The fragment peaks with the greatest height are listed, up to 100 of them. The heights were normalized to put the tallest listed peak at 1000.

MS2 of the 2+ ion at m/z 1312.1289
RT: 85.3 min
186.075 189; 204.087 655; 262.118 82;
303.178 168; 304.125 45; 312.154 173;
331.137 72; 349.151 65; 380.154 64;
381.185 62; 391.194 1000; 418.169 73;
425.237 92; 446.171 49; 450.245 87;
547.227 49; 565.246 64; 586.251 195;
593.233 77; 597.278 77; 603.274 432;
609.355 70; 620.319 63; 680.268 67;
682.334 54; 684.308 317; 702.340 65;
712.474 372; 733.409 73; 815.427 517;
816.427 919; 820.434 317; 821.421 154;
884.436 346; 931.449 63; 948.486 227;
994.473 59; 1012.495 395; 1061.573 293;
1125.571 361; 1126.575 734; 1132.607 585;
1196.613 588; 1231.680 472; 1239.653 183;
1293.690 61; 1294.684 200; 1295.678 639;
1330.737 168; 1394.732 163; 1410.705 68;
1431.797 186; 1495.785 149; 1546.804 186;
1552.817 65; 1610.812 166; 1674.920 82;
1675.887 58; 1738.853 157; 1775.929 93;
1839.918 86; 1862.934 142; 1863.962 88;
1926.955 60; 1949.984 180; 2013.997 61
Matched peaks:
ion	m/z
internal FGG	262.118
y3	303.178
b3-H2O	331.137
b3	349.151
b5-NH3	446.171
y4	450.245
b6-NH3	593.233
b7-NH3	680.268
y8	884.436
y9-H2O	994.473
y9	1012.495
y10	1125.571
y11	1196.613
y12	1295.678
y13	1394.732
y14	1495.785
y15	1610.812
y16	1738.853
y17	1839.918
y18	1926.955
y19	2013.997
Interpretation: NSFGGFSSTQDTVVALQALSM(+31.99)FGAR (confidence 0.85); or anything else (confidence 0.15)
Formula: C113H175N31O39S; Explained intensity: 28%; Bond coverage: 15 of 24; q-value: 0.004; From protein: Uncharacterized protein (DPMN_108189, A0A9D4QKP6); Precursor neutral mass: 2622.243 Da; Order taken from the database: N1-F3, G4-F6, A18-M21, G23-R25

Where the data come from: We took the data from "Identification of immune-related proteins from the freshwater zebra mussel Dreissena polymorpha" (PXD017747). Source species: Dreissena polymorpha. Peptides were generated by digestion with trypsin. These spectra were measured on Q Exactive HF.